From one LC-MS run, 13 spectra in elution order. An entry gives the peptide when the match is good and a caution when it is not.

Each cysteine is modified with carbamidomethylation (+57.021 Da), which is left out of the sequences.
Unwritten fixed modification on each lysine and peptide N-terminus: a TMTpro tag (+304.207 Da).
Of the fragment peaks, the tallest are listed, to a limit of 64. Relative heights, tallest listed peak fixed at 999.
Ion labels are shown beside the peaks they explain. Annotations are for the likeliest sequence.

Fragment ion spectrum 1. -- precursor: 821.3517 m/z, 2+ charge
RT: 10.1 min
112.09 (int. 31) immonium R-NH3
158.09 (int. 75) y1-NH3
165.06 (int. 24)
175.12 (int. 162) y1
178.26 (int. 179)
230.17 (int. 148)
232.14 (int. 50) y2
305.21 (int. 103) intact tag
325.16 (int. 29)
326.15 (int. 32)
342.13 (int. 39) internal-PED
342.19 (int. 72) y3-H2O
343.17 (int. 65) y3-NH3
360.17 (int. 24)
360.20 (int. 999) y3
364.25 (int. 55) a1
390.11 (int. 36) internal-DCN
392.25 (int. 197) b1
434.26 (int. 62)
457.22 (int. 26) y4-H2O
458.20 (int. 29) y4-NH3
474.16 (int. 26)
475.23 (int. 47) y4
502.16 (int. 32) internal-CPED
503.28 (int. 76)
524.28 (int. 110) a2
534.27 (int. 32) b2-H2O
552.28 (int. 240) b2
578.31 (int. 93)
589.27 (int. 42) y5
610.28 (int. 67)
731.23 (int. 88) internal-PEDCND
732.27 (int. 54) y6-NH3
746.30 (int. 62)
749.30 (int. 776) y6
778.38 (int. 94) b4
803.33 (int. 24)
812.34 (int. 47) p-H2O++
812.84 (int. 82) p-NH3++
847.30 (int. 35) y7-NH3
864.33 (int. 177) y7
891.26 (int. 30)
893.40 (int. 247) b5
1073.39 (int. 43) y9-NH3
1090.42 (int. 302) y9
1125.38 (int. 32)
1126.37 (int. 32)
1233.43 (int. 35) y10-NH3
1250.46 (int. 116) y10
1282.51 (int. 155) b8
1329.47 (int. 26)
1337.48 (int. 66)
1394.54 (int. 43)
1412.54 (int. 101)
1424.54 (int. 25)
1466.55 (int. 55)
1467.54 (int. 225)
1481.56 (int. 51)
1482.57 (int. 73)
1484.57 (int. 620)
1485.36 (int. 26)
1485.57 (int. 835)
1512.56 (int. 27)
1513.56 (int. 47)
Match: SCPEDCNDQGR (confidence 0.99)
Chemical formula: C56[13C]7H101N19[15N]2O26S2; Backbone bonds with an ion: 9 of 10; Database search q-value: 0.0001

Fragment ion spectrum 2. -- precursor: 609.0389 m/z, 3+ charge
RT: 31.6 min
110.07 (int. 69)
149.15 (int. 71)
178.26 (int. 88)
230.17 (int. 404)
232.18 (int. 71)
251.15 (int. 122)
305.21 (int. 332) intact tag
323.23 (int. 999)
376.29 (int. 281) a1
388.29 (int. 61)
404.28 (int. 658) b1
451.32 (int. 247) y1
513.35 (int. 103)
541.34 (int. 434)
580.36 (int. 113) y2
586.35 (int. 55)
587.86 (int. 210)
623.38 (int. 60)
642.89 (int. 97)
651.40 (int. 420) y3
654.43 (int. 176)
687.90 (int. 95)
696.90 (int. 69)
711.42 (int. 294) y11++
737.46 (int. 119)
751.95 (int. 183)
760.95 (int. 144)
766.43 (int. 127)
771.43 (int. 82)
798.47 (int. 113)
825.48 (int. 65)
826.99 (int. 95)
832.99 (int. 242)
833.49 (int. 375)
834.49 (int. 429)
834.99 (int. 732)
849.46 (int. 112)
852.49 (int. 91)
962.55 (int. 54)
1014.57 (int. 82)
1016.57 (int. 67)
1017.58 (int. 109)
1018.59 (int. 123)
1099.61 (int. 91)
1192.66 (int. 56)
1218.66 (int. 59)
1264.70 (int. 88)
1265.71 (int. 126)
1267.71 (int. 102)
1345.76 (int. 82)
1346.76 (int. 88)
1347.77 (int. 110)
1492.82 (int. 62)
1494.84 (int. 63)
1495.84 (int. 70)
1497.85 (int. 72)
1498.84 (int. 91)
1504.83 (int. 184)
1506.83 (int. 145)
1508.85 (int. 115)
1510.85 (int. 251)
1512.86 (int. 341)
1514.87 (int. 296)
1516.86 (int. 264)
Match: VALSALLDSAEK (confidence 0.45)

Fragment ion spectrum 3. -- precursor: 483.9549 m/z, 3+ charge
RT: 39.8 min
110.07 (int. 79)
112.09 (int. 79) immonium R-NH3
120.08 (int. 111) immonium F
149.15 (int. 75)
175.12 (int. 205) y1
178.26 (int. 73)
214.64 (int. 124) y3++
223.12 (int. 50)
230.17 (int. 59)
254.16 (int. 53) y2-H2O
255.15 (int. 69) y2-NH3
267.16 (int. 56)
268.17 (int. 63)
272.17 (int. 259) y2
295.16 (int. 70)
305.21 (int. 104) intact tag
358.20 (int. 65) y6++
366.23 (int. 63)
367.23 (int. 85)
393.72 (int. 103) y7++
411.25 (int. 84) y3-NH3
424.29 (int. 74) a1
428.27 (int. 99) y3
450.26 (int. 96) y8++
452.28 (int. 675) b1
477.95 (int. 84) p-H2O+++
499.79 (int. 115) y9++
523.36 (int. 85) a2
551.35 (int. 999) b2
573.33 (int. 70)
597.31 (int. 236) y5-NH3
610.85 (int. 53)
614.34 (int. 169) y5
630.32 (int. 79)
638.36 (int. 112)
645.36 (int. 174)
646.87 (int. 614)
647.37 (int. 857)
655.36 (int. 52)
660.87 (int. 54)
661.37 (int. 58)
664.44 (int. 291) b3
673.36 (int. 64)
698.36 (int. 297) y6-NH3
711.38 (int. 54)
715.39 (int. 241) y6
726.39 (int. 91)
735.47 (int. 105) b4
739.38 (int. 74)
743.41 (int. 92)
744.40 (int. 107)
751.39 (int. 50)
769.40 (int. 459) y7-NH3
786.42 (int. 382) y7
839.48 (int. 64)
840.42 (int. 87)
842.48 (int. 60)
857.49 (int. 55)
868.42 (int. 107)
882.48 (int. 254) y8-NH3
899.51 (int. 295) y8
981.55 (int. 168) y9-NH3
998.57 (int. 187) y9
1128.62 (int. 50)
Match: FVIATGERPR (confidence 0.99)
Chemical formula: C59[13C]7H109N17[15N]2O17; Backbone bonds with an ion: 8 of 9; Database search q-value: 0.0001; Source protein: Thioredoxin reductase 3 (Txnrd3, Q99MD6)

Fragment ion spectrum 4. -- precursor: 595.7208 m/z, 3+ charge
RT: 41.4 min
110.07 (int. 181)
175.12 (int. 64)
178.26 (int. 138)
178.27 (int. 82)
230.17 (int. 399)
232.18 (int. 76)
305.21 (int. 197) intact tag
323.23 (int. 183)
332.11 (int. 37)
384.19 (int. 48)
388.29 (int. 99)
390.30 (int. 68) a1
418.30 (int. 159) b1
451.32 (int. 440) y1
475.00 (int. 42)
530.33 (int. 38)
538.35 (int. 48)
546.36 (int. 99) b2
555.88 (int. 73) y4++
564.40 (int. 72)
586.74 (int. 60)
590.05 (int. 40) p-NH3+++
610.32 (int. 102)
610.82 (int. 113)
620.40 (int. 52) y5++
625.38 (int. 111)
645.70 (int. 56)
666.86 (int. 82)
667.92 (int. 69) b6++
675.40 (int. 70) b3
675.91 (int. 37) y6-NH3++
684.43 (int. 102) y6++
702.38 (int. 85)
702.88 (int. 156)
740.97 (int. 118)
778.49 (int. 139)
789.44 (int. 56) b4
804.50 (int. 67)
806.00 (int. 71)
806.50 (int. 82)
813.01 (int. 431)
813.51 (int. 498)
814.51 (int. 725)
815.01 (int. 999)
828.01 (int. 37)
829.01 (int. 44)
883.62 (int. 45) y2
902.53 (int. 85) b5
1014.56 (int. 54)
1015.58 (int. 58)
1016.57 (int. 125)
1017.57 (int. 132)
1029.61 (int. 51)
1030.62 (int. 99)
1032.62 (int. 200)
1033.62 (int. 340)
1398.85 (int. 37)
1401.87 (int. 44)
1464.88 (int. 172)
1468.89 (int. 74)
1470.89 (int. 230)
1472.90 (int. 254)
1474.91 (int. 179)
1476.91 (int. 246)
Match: LQENLKK (confidence 0.80); alternatively IQENLKK (confidence 0.10)

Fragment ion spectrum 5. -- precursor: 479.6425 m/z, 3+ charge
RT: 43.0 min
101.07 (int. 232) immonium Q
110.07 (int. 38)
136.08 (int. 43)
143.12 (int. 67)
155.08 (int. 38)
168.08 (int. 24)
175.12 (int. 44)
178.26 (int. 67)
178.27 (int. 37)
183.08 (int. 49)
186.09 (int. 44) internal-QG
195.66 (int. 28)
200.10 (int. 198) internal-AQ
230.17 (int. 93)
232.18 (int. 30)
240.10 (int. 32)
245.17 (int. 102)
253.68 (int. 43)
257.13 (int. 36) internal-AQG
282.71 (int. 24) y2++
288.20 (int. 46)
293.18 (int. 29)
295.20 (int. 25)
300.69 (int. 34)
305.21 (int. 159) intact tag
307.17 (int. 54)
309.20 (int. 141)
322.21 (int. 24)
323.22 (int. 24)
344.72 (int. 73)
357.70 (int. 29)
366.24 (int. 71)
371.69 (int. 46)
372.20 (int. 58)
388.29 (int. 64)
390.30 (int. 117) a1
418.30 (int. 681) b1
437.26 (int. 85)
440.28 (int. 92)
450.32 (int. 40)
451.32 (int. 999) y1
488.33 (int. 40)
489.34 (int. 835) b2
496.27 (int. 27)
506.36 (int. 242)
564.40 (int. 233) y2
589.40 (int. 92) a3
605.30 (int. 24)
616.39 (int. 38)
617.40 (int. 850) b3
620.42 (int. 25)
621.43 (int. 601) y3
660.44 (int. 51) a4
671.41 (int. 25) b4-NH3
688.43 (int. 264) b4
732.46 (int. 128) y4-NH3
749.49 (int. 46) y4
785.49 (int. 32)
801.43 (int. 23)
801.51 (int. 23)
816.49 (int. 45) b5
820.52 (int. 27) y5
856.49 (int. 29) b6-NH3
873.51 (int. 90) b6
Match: IAQAQGLK (confidence 0.99)
Chemical formula: C52[13C]14H115N13[15N]4O17; Backbone bonds with an ion: 7 of 7; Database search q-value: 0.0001; Source protein: Adenosine 5'-monophosphoramidase HINT2 (Hint2, Q9D0S9)

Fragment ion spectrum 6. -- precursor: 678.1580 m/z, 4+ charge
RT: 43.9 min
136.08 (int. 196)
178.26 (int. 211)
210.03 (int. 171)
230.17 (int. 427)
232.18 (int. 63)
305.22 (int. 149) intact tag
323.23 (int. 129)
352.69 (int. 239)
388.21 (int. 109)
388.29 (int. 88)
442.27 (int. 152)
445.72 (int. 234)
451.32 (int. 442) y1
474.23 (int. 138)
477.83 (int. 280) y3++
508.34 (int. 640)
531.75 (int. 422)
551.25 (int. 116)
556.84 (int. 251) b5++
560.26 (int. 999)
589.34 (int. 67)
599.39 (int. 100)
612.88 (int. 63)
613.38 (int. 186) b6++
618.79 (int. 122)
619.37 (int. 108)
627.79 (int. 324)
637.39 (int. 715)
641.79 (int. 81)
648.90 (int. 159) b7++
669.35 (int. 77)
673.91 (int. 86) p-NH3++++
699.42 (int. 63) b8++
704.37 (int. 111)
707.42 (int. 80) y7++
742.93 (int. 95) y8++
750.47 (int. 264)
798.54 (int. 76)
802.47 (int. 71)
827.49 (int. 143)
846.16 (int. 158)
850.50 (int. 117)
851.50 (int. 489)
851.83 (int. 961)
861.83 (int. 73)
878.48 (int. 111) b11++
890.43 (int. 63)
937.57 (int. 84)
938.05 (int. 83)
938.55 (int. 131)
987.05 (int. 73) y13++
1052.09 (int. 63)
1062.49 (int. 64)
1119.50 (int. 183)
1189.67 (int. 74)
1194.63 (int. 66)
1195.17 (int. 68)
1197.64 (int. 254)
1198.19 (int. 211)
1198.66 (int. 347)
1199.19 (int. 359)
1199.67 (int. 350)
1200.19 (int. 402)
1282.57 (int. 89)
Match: KGFGNIATNEDAKK (confidence 0.90)
Chemical formula: C96[13C]28H205N23[15N]8O34; Backbone bonds with an ion: 7 of 13; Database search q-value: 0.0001; Source protein: Fibrinogen beta chain (Fgb, Q8K0E8)

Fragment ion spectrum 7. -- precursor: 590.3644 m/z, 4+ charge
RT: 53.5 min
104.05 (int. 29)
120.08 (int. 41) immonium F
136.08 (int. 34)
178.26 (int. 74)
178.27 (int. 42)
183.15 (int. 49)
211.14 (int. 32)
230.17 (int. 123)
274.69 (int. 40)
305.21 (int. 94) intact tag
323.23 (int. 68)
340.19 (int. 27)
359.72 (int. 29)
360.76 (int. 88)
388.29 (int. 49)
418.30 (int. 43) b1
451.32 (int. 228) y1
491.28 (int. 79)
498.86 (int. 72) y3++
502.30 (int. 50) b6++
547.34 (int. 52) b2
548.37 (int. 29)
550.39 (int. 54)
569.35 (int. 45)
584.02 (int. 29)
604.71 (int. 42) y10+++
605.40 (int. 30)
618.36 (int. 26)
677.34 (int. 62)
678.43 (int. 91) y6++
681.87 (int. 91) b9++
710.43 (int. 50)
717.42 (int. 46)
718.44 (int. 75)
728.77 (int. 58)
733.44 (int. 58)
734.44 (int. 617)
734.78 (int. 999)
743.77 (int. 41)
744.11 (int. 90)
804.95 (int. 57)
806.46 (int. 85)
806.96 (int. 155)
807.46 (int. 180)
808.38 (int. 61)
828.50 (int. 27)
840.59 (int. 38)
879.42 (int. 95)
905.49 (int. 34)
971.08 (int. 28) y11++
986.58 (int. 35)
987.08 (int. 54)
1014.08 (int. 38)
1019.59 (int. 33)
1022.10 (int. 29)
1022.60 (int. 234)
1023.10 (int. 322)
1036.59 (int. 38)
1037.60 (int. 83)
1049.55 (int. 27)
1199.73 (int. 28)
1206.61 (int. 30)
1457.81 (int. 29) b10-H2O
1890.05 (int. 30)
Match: LEAQTRPFDLKK (confidence 0.90)
Chemical formula: C89[13C]21H183N21[15N]6O28; Backbone bonds with an ion: 5 of 11; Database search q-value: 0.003; Source protein: Myosin-7 (Myh7, Q91Z83)

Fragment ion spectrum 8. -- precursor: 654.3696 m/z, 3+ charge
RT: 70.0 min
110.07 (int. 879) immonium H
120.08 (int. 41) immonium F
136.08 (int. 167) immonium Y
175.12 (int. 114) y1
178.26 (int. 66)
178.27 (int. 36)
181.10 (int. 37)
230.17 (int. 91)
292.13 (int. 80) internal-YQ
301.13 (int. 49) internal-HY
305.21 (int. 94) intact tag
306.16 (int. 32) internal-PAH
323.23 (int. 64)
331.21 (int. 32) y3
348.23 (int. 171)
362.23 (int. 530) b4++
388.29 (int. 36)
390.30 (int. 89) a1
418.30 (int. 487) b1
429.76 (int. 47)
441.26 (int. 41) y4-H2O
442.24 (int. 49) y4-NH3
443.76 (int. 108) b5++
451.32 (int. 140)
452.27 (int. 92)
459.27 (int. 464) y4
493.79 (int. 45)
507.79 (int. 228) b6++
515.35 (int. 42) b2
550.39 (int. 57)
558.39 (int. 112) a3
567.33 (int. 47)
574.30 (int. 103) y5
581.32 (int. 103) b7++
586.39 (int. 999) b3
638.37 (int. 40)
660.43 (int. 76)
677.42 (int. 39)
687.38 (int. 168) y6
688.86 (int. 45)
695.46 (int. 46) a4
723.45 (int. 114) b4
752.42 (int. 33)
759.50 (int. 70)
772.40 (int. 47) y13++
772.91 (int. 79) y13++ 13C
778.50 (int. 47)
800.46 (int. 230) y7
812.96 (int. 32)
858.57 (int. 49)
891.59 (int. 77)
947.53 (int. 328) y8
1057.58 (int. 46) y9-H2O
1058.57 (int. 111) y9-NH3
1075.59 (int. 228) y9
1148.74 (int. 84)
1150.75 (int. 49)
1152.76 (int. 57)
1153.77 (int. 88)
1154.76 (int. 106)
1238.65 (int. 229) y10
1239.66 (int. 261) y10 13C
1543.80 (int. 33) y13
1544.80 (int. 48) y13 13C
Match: LPAHYQFLLDQGVR (confidence 0.99)
Chemical formula: C85[13C]7H142N22[15N]2O23; Backbone bonds with an ion: 12 of 13; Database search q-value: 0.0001; Source protein: Dual specificity protein phosphatase 23 (Dusp23, Q6NT99)

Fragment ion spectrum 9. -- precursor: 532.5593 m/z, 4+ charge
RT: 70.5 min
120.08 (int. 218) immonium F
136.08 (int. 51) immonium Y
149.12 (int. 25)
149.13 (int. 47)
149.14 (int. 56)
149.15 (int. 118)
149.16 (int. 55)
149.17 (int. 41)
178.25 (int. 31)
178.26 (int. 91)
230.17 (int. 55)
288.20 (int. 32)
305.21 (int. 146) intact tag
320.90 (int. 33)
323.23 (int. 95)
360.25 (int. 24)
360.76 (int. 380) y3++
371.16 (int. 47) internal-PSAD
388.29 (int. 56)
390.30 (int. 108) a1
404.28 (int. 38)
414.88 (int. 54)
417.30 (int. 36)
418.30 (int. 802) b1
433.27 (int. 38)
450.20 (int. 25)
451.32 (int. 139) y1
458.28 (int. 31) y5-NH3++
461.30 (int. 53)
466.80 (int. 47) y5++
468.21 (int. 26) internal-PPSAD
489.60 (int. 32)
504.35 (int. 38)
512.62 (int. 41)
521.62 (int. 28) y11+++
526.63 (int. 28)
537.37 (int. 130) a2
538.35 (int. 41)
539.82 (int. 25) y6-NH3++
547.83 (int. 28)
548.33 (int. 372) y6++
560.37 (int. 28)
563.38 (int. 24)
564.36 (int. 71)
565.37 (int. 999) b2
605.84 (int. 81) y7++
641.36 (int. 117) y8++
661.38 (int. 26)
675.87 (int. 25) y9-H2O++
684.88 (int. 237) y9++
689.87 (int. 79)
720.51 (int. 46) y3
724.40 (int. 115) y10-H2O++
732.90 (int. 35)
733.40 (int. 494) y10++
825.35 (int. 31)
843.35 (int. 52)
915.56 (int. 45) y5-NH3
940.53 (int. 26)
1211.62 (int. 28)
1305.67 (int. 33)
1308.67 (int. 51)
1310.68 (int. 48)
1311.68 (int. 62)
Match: LFPPSADYPDLRK (confidence 0.99)
Chemical formula: C87[13C]14H157N19[15N]4O26; Backbone bonds with an ion: 10 of 12; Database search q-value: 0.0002; Source protein: Creatine kinase S-type, mitochondrial (Ckmt2, Q6P8J7)

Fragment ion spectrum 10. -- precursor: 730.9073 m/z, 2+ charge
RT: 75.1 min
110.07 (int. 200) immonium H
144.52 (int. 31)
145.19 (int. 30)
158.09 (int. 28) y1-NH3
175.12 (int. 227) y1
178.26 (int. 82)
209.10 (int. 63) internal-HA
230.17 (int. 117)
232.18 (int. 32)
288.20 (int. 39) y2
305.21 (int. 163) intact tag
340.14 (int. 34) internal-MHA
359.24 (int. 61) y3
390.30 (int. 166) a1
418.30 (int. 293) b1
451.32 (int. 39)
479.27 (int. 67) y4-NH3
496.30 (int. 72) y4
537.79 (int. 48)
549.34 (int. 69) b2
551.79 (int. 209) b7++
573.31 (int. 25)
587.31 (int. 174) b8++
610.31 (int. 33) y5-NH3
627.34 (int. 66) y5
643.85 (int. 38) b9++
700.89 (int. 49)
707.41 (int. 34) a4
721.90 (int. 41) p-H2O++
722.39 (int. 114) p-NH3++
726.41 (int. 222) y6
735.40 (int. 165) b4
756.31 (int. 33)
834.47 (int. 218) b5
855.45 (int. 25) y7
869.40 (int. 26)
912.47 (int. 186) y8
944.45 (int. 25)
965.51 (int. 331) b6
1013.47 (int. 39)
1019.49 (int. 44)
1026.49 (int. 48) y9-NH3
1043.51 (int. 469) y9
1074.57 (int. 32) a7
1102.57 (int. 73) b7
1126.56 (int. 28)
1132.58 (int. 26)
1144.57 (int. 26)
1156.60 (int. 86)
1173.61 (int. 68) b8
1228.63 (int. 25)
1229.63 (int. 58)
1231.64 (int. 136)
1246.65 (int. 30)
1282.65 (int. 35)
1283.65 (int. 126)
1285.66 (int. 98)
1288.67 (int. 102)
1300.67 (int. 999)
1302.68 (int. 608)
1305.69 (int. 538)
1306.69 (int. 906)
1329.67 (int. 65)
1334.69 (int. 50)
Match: IMGEVMHALR (confidence 0.99)
Chemical formula: C57[13C]7H110N16[15N]2O16S2; Backbone bonds with an ion: 9 of 9; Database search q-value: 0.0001; Source protein: LIM domain-binding protein 3 (Ldb3, Q9JKS4)

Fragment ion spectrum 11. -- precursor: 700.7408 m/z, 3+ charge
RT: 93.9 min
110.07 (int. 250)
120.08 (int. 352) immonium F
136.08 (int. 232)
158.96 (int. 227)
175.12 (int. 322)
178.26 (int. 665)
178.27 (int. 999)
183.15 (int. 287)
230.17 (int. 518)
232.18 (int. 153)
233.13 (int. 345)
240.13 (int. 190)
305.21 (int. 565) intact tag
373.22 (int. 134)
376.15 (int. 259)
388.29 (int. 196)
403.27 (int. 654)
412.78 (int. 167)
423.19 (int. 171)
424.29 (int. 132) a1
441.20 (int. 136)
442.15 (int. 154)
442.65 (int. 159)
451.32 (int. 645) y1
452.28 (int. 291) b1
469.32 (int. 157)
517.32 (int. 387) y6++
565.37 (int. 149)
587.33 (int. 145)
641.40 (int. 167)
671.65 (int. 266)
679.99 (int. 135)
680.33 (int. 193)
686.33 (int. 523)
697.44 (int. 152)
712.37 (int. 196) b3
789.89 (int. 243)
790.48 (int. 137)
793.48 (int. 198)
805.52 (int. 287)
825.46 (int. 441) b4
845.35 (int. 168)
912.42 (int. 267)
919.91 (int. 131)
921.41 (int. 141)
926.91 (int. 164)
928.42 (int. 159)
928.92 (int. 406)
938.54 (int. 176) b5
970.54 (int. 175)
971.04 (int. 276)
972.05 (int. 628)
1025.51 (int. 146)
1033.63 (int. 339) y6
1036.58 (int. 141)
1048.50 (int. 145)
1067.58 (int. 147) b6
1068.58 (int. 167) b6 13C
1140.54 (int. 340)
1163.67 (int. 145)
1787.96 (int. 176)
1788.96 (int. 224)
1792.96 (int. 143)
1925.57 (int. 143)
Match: FMELLEPLSERK (confidence 0.98)
Chemical formula: C83[13C]14H160N18[15N]4O26S; Backbone bonds with an ion: 6 of 11; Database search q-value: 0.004; Source protein: Spectrin beta chain, non-erythrocytic 1 (Sptbn1, Q62261)

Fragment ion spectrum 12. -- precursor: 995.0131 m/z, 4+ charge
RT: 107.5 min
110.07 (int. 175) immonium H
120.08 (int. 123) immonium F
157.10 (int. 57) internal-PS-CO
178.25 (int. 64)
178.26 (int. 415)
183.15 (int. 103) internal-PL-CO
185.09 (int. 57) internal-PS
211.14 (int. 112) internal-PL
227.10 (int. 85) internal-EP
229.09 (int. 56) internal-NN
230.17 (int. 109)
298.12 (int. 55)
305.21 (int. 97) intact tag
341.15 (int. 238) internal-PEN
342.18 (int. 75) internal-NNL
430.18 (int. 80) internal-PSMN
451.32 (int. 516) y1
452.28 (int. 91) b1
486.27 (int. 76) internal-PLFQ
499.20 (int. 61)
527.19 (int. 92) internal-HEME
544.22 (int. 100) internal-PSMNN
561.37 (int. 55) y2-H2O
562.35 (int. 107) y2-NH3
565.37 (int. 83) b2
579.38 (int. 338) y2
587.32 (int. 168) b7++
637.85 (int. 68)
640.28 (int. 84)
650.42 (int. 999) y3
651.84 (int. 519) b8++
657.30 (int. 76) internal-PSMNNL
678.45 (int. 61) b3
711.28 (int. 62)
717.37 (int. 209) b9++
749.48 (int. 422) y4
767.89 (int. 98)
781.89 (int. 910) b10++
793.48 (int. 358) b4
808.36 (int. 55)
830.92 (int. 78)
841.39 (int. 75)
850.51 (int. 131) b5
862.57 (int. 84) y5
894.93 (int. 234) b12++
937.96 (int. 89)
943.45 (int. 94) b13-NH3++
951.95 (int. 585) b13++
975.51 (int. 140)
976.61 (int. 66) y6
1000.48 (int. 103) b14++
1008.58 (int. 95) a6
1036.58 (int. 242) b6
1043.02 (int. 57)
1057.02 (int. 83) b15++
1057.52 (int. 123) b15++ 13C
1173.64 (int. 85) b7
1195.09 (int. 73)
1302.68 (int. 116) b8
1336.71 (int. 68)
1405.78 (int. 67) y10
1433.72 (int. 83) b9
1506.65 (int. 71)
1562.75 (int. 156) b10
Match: FILDGWHEMEPENPLFQPSPSMNNLVAQK (confidence 0.99)
Chemical formula: C168[13C]14H276N40[15N]4O51S2; Backbone bonds with an ion: 21 of 28; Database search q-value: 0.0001; Source protein: Hydroxyacyl-coenzyme A dehydrogenase, mitochondrial (Hadh, Q61425)

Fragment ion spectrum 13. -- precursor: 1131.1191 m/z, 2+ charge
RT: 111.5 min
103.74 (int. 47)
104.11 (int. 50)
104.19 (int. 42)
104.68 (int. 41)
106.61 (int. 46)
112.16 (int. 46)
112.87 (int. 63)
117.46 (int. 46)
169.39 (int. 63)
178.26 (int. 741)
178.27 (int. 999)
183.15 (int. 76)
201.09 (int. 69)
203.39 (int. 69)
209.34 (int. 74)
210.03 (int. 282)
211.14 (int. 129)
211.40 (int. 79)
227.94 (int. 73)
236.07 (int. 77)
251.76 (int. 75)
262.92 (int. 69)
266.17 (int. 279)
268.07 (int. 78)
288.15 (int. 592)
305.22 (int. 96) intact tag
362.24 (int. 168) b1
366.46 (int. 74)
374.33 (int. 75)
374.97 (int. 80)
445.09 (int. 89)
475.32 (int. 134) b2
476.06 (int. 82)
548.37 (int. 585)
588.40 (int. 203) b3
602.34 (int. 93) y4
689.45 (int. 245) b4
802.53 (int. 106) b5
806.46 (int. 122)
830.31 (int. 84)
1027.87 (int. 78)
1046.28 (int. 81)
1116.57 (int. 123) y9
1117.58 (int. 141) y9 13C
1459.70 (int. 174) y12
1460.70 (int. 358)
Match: GLLTIPMDNTEVAQWLR (confidence 0.90)
Chemical formula: C95[13C]7H166N24[15N]2O29S; Backbone bonds with an ion: 7 of 16; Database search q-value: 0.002; Source protein: Golgi-specific brefeldin A-resistance guanine nucleotide exchange factor 1 (Gbf1, Q6DFZ1)

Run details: Species: Mus musculus. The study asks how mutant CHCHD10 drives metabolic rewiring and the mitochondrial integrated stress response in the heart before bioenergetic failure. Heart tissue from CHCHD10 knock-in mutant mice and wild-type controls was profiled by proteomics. Heart tissue was minced, homogenized and lysed in 9 M urea, 50 mM Tris pH 8 with phosphatase and protease inhibitors. LC-MS/MS was run on an Orbitrap Fusion Lumos. The sample: material: heart. Cleavage enzyme: trypsin. MS/MS on Orbitrap Fusion Lumos, fragmentation by HCD.